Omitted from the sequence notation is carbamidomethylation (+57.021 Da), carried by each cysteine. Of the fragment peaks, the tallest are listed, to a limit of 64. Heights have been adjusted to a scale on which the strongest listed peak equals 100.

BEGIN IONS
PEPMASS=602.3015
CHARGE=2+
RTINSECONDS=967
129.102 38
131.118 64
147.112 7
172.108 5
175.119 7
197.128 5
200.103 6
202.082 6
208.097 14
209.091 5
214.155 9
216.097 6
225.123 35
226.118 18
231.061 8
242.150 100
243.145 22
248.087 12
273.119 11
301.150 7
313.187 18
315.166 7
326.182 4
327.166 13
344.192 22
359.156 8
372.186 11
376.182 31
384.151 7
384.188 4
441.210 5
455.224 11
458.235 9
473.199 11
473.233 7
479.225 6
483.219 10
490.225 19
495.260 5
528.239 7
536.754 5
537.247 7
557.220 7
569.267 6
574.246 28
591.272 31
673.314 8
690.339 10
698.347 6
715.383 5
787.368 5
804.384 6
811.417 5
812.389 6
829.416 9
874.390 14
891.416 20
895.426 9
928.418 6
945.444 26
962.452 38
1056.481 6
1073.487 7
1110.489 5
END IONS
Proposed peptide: LQASNVTNKND [99%]
Modifications: none | Calculated monoisotopic mass: 1202.5891 Da | Backbone bonds with an ion: 8 of 10 | Protein match: RNA-binding protein Raly (RALY, Q9UKM9) | Residues: 5-15 | Species: Homo sapiens
Fragment annotation:
248.087 y2
376.182 y3
490.225 y4
591.272 y5
690.339 y6
804.384 y7
891.416 y8
962.452 y9
242.150 b2
313.187 b3
231.061 y2-NH3
359.156 y3-NH3
473.199 y4-NH3
574.246 y5-NH3
673.314 y6-NH3
874.390 y8-NH3
1073.487 y10-NH3
536.754 y10-H2O^2+
537.247 y10-NH3^2+
225.123 b2-NH3
214.155 a2
172.108 int(QA-CO)
200.103 int(QA)
202.082 int(SN)
216.097 int(TN)
243.145 int(NK)
273.119 int(ASN)
301.150 int(SNV)
315.166 int(NVT)
326.182 int(TNK-H2O)
344.192 int(TNK)
372.186 int(ASNV)
458.235 int(TNKN)

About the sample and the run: Biological source: Homo sapiens. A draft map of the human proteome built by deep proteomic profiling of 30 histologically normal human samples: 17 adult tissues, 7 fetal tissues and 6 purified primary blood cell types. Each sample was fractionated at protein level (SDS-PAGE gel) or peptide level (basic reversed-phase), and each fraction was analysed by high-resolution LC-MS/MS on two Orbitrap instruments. Sample conditions: clinical group: histologically normal; time: fetal; material: gut; extract: basic reversed-phase peptide fractionation; method: basic reversed-phase fractionation, LTQ Orbitrap Elite; fraction: 23. The data were collected using HCD fragmentation.